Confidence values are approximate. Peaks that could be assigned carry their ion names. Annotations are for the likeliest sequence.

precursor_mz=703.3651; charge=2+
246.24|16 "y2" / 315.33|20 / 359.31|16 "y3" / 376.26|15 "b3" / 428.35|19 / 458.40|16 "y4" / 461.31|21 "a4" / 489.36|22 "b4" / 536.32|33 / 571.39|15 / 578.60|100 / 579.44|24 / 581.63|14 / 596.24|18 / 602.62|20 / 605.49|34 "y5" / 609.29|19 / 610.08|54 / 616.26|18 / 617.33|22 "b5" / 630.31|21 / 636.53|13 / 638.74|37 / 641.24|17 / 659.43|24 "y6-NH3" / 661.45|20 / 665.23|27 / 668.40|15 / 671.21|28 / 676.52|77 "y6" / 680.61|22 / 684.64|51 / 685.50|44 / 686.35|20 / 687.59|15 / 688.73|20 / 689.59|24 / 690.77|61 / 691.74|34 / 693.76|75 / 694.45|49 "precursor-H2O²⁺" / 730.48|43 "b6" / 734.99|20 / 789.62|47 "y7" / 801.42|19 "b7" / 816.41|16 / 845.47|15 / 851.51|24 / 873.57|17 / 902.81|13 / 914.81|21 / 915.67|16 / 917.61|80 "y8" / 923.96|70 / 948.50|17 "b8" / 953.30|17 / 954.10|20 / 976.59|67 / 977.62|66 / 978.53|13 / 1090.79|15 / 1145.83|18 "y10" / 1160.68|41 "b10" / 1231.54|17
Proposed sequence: MEDIQLAM(+15.99)VIAR [high, 99%]
Elemental formula: C59H104N16O19S2
Monoisotopic mass: 1404.7105 Da
Precursor error: +3.7 ppm
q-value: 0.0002
Organism: Mus musculus
Neutral mass: 1404.716 Da

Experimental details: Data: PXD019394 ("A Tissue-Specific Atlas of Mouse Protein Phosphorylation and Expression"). Species sampled: Mus musculus. Sample conditions: run type: fraction series; material: brain; extract: whole proteome, in-gel tryptic digest; fraction: 2. Proteins were cut into peptides with trypsin. Tandem mass spectra were obtained on LTQ Orbitrap by means of CID fragmentation. Low-resolution MS/MS; allow 0.5 m/z on fragment masses.